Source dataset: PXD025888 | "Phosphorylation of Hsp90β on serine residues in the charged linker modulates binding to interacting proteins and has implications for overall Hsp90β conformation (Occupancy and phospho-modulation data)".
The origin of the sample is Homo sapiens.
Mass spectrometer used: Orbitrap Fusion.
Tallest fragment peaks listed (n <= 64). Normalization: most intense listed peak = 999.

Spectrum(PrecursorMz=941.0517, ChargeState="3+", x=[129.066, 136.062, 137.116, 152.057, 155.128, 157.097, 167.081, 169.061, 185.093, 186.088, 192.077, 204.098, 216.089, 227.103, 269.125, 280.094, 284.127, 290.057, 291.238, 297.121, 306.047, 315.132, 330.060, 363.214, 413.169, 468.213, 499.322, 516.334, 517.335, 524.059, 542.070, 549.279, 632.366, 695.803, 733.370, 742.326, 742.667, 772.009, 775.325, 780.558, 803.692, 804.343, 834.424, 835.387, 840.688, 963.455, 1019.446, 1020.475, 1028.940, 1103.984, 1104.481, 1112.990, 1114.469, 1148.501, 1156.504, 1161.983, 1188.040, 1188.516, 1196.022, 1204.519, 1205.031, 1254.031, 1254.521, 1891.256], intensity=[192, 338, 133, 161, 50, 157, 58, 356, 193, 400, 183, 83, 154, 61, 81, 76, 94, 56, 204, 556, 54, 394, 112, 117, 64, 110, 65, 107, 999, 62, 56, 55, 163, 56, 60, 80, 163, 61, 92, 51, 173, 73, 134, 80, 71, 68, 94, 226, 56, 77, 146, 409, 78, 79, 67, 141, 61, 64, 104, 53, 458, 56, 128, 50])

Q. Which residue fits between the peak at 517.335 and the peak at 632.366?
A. The gap is 115.031, which matches aspartate (D), residue mass 115.027.

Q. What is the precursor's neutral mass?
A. The expression (m/z − 1.00728) × 3 evaluates to 2820.133 Da.

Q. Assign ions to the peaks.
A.
137.116  y_1-H2O
155.128  y_1
157.097  internal-PS-CO
167.081  internal-PS-H2O
169.061  b_2-H2O
185.093  internal-PS
186.088  internal-GQ
227.103  internal-PE
284.127  internal-PAD
291.238  y_2
297.121  b_3-H2O
315.132  b_3
363.214  internal-PEK(+8.01)
413.169  internal-PADE
468.213  internal-PSPAD
499.322  y_4-H2O
517.335  y_4
549.279  internal-PADEK(+8.01)
632.366  y_5
695.803  y_13-H3PO4 2+
834.424  y_7
963.455  y_8
1020.475  y_9
1028.940  y_19-H3PO4 2+
1112.990  y_21-H3PO4 2+
1156.504  y_22-H3PO4 2+
1161.983  y_21 2+
1188.516  y_11-H2O
1205.031  y_23-H3PO4 2+
1254.031  y_23 2+
1254.521  y_23 2+ 13C

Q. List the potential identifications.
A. EGQPSPADEK(+8.01)GNDS(+79.97)DGEGESDDPEK(+8.01)K(+8.01)
Conf.: 99%

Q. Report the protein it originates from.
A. Vacuolar protein sorting-associated protein 4B (VPS4B, O75351), residues 89 to 114.

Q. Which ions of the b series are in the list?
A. b3.